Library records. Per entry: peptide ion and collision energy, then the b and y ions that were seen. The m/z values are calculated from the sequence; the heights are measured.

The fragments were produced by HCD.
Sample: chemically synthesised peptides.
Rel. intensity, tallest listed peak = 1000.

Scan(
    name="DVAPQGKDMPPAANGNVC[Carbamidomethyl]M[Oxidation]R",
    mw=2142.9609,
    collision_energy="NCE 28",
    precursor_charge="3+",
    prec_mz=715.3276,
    mz_array=[1202.541,1105.488,1039.488,1008.435,942.435,937.398,929.922,866.361,811.394,752.318,601.774,553.247,520.247,482.185,286.140,215.103,175.119],
    intensity_array=[193,442,183,179,1000,223,696,556,260,493,862,201,246,258,245,815,174],
    ion=["y11","y10","b10","y9","b9","y8","y17++","y7","b8","y6","y11++","y10++","b10++","y3","b3","b2","y1"]
)

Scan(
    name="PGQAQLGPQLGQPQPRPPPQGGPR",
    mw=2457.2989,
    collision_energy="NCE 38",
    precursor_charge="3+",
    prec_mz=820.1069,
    mz_array=[1283.697,1181.130,1175.617,1152.620,1088.590,1058.585,1053.072,989.042,932.500,924.497,903.990,877.453,855.463,805.432,791.434,749.394,734.892,708.379,706.381,652.341,642.352,611.326,595.320,529.796,482.236,403.219,386.215,354.177,329.193,283.140,272.172,175.119,155.081],
    intensity_array=[20,49,19,26,161,24,160,402,1000,46,449,13,33,300,93,12,190,37,25,14,150,26,48,36,167,22,36,291,19,777,52,64,137],
    ion=["y12","y23++","b12","y22++","y21++","y10","y20++","y19++","y18++","b18++","y17++","b9","y16++","y8","y15++","b8","y14++","y7","y13++","b7","y12++","y6","b6","y10++","b5","y8++","y4","b4","y3","b3","y2","y1","b2"]
)

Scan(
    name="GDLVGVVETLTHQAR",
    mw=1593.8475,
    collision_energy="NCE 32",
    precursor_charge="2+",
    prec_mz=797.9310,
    mz_array=[1420.743,1349.706,1309.722,1210.654,1153.632,1054.564,955.496,870.457,826.453,769.420,769.409,725.405,711.907,655.365,640.366,612.321,605.831,577.320,541.298,527.786,511.274,478.251,442.230,413.730,385.208,374.215,286.140,246.156,175.119,173.056],
    intensity_array=[7,8,101,1000,172,998,662,14,349,25,25,155,52,137,40,236,242,58,175,103,149,40,207,20,112,83,616,59,56,17],
    ion=["b14","b13","y12","y11","y10","y9","y8","b9","y7","y14++","b8","y6","y13++","y12++","b7","y5","y11++","y10++","b6","y9++","y4","y8++","b5","y7++","b4","y3","b3","y2","y1","b2"]
)

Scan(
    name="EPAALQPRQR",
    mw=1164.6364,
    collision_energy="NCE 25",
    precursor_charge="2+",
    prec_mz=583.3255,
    mz_array=[991.532,684.390,610.320,556.331,518.804,470.278,303.178,175.119],
    intensity_array=[32,10,15,38,1000,34,14,40],
    ion=["b9","y5","b6","y4","y9++","y8++","y2","y1"]
)

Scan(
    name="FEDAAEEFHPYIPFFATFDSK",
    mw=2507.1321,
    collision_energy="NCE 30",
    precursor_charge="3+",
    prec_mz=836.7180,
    mz_array=[1432.715,1181.521,1181.039,1116.518,1059.515,1059.004,1023.486,858.925,815.393,785.390,668.325,663.262,597.288,530.261,496.240,463.182,392.145,349.172,277.118,234.145,147.113],
    intensity_array=[661,321,156,912,1000,234,278,82,185,166,137,108,102,135,107,106,538,70,759,307,86],
    ion=["y12","b20++","y20++","y19++","y9","y18++","y17++","y14++","y7","y13++","y6","b6","y5","y9++","y4","b4","b3","y3","b2","y2","y1"]
)

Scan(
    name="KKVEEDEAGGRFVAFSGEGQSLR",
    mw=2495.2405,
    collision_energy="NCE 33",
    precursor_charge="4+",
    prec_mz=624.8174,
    mz_array=[1051.517,980.480,968.974,904.452,884.442,875.942,858.420,833.411,832.426,819.921,784.402,758.891,755.892,746.379,729.378,723.373,689.358,673.839,665.325,614.351,603.304,600.304,584.297,560.315,526.262,506.263,503.294,485.308,482.584,465.232,449.561,429.714,417.209,400.539,375.235,365.193,356.266,345.182,288.203,280.661,257.197,175.119,129.102],
    intensity_array=[31,42,32,174,46,117,59,449,335,291,367,830,26,490,134,299,240,95,49,54,19,56,26,1000,19,57,171,44,48,53,24,60,23,16,376,87,62,22,99,40,81,293,358],
    ion=["y10","y9","b18++","b17++","y17++","b16++","b7","y8","b15++","y16++","y15++","b14++","y14++","y7","b6","b13++","y6","b12++","b19+++","b5","b17+++","b11++","b16+++","y5","y10++","b14+++","y4","b4","b13+++","b8++","b12+++","b7++","y8++","b11+++","y3","b6++","b3","y6++","y2","y5++","b2","y1","b2++"]
)

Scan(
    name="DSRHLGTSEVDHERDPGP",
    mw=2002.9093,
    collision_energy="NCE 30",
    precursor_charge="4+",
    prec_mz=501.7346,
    mz_array=[698.310,670.315,669.800,630.301,630.289,619.276,599.278,578.931,541.273,496.226,492.231,404.191,359.167,333.670,305.159,270.145,248.617,173.092,116.071],
    intensity_array=[743,591,144,568,568,323,575,552,322,1000,376,558,216,239,271,477,201,313,701],
    ion=["y13++","y6","y12++","y17+++","b17+++","y11++","b11++","b15+++","y5","b4","b9++","y7++","b3","b6++","b5++","y3","b4++","y2","y1"]
)

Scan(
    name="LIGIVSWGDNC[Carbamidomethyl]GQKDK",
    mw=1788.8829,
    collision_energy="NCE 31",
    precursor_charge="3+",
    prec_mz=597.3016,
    mz_array=[1393.616,1294.548,1207.516,1021.437,964.415,849.388,838.907,782.365,753.854,697.312,647.778,604.262,575.315,518.293,511.222,397.281,390.235,284.197,262.140,227.175,147.113],
    intensity_array=[19,65,30,97,26,40,106,1000,33,344,253,92,63,20,23,12,19,125,32,192,96],
    ion=["y12","y11","y10","y9","y8","y7","y15++","y14++","y13++","y12++","y11++","y10++","y5","y4","y9++","b4","y3","b3","y2","b2","y1"]
)

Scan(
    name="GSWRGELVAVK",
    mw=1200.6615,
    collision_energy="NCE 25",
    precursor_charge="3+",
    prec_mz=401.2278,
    mz_array=[956.495,885.458,786.389,715.435,673.305,658.413,572.827,544.263,529.311,487.241,443.233,436.272,416.287,393.698,337.156,317.218,265.189,246.181,244.124,208.647,159.113,147.113,145.061],
    intensity_array=[6,7,121,25,150,4,52,9,1000,20,6,128,213,16,20,240,19,93,11,41,3,160,126],
    ion=["b9","b8","b7","y7","b6","y6","y10++","b5","y9++","b4","b8++","y8++","y4","b7++","b6++","y3","y5++","y2","b4++","y4++","y3++","y1","b2"]
)

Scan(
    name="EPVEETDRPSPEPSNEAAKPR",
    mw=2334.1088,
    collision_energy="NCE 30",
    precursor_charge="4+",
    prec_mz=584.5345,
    mz_array=[1140.517,1005.480,969.511,940.958,876.437,872.458,825.913,785.426,768.400,703.678,690.349,670.656,641.823,627.641,619.288,598.307,584.627,570.762,550.945,549.781,542.341,512.602,485.259,471.304,460.569,455.214,400.267,399.207,393.217,336.195,326.171,323.842,272.172,271.674,236.156,227.103,175.119],
    intensity_array=[41,36,158,50,47,57,23,91,19,304,65,1000,33,927,22,250,980,25,207,37,251,103,841,212,28,23,73,99,100,25,34,33,147,99,22,126,41],
    ion=["b10","y18++","y9","y17++","y16++","y8","y15++","y7","y14++","y19+++","y13++","y18+++","y12++","y17+++","b11++","y11++","y16+++","b10++","y15+++","y10++","y5","y14+++","y9++","y4","y13+++","b4","y3","y11+++","y7++","y6++","b3","y9+++","y2","y5++","y4++","b2","y1"]
)